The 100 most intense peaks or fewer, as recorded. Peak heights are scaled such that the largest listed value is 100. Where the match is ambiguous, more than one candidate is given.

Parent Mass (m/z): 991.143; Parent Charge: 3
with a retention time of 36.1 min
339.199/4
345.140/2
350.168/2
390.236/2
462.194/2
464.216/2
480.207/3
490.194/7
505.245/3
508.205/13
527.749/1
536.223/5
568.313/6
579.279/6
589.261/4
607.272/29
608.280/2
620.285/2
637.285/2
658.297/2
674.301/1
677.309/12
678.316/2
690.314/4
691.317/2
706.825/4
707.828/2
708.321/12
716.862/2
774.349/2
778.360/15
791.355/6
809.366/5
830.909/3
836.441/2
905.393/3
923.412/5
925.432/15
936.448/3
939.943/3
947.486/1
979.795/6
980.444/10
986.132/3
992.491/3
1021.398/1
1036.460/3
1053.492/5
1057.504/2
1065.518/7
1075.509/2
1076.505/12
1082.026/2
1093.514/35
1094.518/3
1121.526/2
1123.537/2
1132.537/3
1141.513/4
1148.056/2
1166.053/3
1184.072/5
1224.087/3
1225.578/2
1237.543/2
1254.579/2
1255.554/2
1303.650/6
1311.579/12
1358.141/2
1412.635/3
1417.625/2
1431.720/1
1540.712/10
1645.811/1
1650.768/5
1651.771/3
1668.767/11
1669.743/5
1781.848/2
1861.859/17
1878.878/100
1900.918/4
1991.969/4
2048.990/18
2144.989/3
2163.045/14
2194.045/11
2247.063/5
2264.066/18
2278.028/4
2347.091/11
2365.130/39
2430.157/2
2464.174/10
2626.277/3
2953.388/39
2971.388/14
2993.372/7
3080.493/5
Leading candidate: AADSYVTTNGLPIQQTGNSQFTGDDTAAK
Probability correct: 0.99
Could also be: nothing close
Elemental formula: C125H195N35O49
Cleavages seen: 20 of 28
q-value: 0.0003
Source protein: Starch-binding associating with outer membrane (SAMN05444388_102377, A0A1M5J402)
Position in protein: 310-338
Neutral mass: 2970.407 Da
Order not shown by the fragments: A1-S4, N18-S19, T26-K29
Fragment matches: 1878.878 is y18, 2365.130 is y23, 1093.514 is b11, 607.272 is b6, 2048.990 is y20, 2264.066 is y22, 1861.859 is y18-NH3, 925.432 is y9, 778.360 is y8, 2971.388 is parent, 2163.045 is y21, 508.205 is b5, 708.321 is b7, 677.309 is y7, 1076.505 is b11-NH3, 1311.579 is y13, 1668.767 is y16, 2347.091 is y23-H2O, 2194.045 is b21, 2464.174 is y24, 980.444 is b10, 1540.712 is y15, 490.194 is b5-H2O, 1065.518 is a11, 568.313 is int. PIQQT, 1303.650 is b13, 579.279 is a6, 791.355 is b8-H2O, 2247.063 is y22-NH3, 809.366 is b8, 1650.768 is y16-H2O, 923.412 is b9, 1053.492 is y10, 1991.969 is y19, 706.825 is y14++, 1900.918 is b19-H2O, 589.261 is b6-H2O, 2278.028 is b22-NH3, 690.314 is b7-H2O, 1412.635 is y14, 905.393 is b9-H2O, 480.207 is a5, 1224.087 is y24-NH3++, 1132.537 is y22++, 2144.989 is y21-H2O, 939.943 is y18++, 1651.771 is y16-H2O 13C, 1094.518 is b11 13C, 1036.460 is y10-NH3, 390.236 is y4, 691.317 is b7-H2O 13C, 608.280 is b6 13C, 1075.509 is b11-H2O, 1781.848 is y17, 620.285 is y6, 345.140 is b4, 1237.543 is y12-NH3, 1254.579 is y12, 1082.026 is y21++, 678.316 is y7 13C, 464.216 is int. SQFT, 1123.537 is y22-H2O++, 1431.720 is b14

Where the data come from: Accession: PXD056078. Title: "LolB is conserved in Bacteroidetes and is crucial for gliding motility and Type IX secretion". Sample source (organism): Flavobacterium johnsoniae. Protease: trypsin. Spectra from timsTOF Pro.